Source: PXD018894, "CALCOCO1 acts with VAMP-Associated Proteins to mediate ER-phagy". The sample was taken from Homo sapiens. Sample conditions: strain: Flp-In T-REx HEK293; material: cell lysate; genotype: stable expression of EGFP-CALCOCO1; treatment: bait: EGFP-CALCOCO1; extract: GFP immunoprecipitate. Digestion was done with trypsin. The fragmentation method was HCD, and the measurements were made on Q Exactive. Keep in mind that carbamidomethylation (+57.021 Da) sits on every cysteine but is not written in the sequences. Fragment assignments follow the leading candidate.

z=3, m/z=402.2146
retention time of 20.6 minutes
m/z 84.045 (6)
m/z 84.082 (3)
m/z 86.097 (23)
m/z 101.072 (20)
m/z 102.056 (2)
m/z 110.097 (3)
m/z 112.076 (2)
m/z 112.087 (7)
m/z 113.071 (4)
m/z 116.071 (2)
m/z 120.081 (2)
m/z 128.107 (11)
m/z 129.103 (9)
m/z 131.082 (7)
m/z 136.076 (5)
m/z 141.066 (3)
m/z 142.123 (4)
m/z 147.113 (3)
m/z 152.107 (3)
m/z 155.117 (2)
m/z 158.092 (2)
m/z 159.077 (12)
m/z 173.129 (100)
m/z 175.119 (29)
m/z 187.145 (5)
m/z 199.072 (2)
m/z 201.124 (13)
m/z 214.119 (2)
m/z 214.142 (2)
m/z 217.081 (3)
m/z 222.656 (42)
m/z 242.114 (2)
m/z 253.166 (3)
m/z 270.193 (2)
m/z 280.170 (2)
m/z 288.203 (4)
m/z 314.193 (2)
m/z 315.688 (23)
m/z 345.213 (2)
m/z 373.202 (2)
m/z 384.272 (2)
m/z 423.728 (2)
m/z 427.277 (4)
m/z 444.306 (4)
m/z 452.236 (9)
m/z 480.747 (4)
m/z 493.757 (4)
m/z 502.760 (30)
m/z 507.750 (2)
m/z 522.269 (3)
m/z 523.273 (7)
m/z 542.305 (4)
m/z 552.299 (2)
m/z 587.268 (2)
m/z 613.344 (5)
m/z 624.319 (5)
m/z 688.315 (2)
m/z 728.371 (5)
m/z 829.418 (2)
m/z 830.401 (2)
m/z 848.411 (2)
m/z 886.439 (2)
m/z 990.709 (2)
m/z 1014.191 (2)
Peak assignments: {"Imm-L/I": 86.097, "Imm-R-17": 112.087, "int. TG-28": 131.082, "int. TG-18": 141.066, "y1-17": 158.092, "int. TG": 159.077, "a2": 173.129, "y1": 175.119, "int. TD-18": 199.072, "b2": 201.124, "y3-17^2+": 214.142, "int. TD": 217.081, "y3^2+": 222.656, "int. LR": 270.193, "y4^2+": 280.170, "y2-17": 314.193, "y5^2+": 315.688, "y6^2+": 373.202, "y7^2+": 423.728, "y3-17": 427.277, "y3": 444.306, "y8^2+": 452.236, "y9-18^2+": 493.757, "y9^2+": 502.760, "y4-17": 542.305, "y10^2+": 552.299, "y5-17": 613.344, "y6-17": 728.371, "y7-17": 829.418, "y8-17": 886.439}
Call: TVTGTDADLRR, firm
PTMs: none
Molecular formula: C48H85N17O19
Calculated mass: 1203.6208 Da
Precursor error: +1.0 ppm
Matched intensity: 72%